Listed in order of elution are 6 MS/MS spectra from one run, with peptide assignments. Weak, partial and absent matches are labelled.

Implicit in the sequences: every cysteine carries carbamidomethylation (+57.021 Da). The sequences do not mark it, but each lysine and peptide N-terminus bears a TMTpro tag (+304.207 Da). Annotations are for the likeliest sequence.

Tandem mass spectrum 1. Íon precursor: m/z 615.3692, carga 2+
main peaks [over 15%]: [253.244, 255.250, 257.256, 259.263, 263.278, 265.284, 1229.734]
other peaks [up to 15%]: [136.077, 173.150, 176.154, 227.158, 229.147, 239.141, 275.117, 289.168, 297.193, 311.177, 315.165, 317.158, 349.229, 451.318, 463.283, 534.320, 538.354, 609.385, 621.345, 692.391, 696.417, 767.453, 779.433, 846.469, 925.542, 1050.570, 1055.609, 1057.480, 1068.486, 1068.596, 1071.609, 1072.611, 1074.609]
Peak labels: 451.318 (y1), 538.354 (y2), 609.385 (y3), 696.417 (y4), 767.453 (y5), 463.283 (b2), 534.320 (b3), 621.345 (b4), 692.391 (b5), 779.433 (b6), 1229.734 (precursor)
Interpretation: GTASASK
Conf.: likely, 75%
Alternative assignments: none of these - long shot, 25%

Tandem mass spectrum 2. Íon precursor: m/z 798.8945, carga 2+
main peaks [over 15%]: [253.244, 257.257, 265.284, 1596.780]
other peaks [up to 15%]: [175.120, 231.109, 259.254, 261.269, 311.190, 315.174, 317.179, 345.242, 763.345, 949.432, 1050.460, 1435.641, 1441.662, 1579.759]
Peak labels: 175.120 (y1), 763.345 (y7), 949.432 (y8), 1050.460 (y9), 1596.780 (precursor)
Interpretation: QNTWGCGNSLR
Conf.: very likely, 90%

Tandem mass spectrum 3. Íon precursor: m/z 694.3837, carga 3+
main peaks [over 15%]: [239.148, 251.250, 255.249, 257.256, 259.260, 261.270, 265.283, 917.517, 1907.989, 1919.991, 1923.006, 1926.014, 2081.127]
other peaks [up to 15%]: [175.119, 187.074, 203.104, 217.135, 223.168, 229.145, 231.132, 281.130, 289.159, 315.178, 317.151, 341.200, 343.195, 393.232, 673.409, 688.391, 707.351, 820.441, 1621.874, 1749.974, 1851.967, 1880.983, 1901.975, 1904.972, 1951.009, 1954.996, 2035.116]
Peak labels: 175.119 (y1), 673.409 (y6), 917.517 (y8), 707.351 (b4), 820.441 (b5), 315.178 (y3-H2O), 688.391 (precursor-H2O+++), 2081.127 (precursor)
Interpretation: SGEEISTRPFQLVTGR
Conf.: likely, 75%
Alternative assignments: none of these - long shot, 25%

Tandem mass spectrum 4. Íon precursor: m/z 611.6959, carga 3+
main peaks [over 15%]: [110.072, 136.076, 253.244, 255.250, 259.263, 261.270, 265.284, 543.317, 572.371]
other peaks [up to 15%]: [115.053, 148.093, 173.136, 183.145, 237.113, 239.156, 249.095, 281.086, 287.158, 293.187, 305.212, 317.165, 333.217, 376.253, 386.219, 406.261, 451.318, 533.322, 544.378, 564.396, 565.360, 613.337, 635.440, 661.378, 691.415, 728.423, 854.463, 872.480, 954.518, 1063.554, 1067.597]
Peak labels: 451.318 (y1), 565.360 (y3), 728.423 (y4), 954.518 (y6), 1067.597 (y7), 376.253 (b1), 572.371 (b3), 544.378 (a3), 136.076 (imm. Y), 305.212 (cleaved tag)
Interpretation: APVPPLPEYGGK
Conf.: very likely, 90%

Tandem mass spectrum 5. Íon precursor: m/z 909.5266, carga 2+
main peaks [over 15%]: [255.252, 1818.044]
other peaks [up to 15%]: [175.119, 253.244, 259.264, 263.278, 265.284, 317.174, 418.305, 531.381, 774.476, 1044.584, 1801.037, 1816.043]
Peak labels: 175.119 (y1), 1044.584 (y9), 418.305 (b1), 531.381 (b2), 774.476 (b4), 1818.044 (precursor)
Interpretation: IIENPFLNGEVIR
Conf.: very likely, 90%

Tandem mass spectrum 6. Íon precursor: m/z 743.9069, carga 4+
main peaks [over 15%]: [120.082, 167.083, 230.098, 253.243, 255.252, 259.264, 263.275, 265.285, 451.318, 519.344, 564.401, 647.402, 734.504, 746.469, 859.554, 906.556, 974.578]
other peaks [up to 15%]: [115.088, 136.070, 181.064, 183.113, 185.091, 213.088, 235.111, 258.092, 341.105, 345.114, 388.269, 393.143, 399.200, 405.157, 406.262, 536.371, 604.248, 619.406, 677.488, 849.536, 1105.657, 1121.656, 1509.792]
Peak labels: 451.318 (y1), 564.401 (y2), 677.488 (y3), 734.504 (y4), 849.536 (y5), 906.556 (y6), 1105.657 (y8), 1509.792 (y11), 406.262 (b1), 519.344 (b2), 647.402 (b3), 746.469 (b4), 859.554 (b5), 974.578 (b6), 1121.656 (b7), 619.406 (a3), 185.091 (DP-CO internal), 213.088 (DP internal), 258.092 (PC internal), 405.157 (PCF internal), 604.248 (PCFAQ internal), 120.082 (imm. F)
Interpretation: TLQVLDFVQDPCFAQGDGLIK
Conf.: near certain, 99%

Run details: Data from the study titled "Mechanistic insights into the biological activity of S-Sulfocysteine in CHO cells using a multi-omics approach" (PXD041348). Sample source (organism): Cricetulus griseus. Recorded for this sample: run type: fraction series; strain: CHO-K1 GS; material: cells; extract: tryptic peptides, high pH reversed-phase fraction; fraction: fraction 3. The protease here was trypsin. Instrument | timsTOF Pro.